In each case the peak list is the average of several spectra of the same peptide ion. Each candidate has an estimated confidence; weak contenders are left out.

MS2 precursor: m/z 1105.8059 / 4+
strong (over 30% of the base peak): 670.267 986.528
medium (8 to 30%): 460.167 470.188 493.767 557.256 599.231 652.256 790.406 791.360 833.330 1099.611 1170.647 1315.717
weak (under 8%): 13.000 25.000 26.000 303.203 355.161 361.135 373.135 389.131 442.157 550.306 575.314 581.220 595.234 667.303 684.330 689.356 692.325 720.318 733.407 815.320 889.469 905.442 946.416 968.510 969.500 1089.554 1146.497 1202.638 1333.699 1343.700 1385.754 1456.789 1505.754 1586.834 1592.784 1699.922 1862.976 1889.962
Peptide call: Q(pyro)VSGDEAYLEAAPLAELHAPAGMILPVTSGDYAIPVTNGSGAVGK (prob. 90%)
Modified residues: cyclisation to pyroglutamate on Q1; Molecular formula: C196H307N49O65S; Monoisotopic mass: 4419.1944 Da; Explained intensity: 78%; Bonds covered: 19 of 44; Protein's organism: Escherichia coli; Order not shown by the fragments: Q1-G4, E10-A11, A12-L25, P26-T28, G30-D31, G39-A42, V43-K45
Assigned peaks:
303.203  y3
575.314  y7
689.356  y8
790.406  y9
889.469  y10
986.528  y11
493.767  y11(2+)
1099.611  y12
550.306  y12(2+)
1170.647  y13
1333.699  y14
1505.754  y16
1592.784  y17
1889.962  y20
355.161  b4
470.188  b5
599.231  b6
670.267  b7
833.330  b8
946.416  b9
1146.497  b11
968.510  y11-H2O
969.500  y11-NH3
581.220  b6-H2O
652.256  b7-H2O
815.320  b8-H2O
361.135  int TSGD
373.135  int GDEA
389.131  int SGDE
557.256  int PVTSGD

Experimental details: Source organism: Escherichia coli. Fragmentation method: HCD.